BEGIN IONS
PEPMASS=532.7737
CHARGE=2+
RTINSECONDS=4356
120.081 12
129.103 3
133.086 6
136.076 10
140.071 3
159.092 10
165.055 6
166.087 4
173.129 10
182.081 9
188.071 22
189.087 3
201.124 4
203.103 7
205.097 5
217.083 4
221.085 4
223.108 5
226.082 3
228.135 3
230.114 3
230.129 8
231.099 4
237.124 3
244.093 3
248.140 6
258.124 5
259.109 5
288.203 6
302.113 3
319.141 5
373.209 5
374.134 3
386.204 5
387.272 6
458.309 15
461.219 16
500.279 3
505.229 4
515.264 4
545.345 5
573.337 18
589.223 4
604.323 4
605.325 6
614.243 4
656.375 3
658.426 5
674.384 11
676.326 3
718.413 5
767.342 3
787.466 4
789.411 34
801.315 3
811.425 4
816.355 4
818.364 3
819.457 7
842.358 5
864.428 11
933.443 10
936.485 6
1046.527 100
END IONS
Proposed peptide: QFDTDAVRL [99%]
Mods: none | Formula: C46H73N13O16 | Calculated monoisotopic mass: 1063.5298 Da | Intensity explained: 29% | Backbone bonds with an ion: 8 of 8 | From protein: Polyphosphoinositide phosphatase (FIG4, Q92562) | Order taken from the database: none
Ions assigned:
ion	m/z
y2 +RL	288.20
y3 +V	387.27
y4 +A	458.31
y5 +D	573.34
y6 +T	674.38
y7 +D	789.41
y8 +F	936.49
b8	933.44
y6-18	656.38
y7-18^2+	386.20
b2-18	258.12
b2-17	259.11
b3-17	374.13
b5-18	589.22
a2	248.14
immonium F	120.08

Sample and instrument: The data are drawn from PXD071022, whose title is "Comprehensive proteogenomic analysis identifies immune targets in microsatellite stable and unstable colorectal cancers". The sample derives from Homo sapiens. Take into account that no protease digestion was applied to these peptides. Measured on Orbitrap Ascend.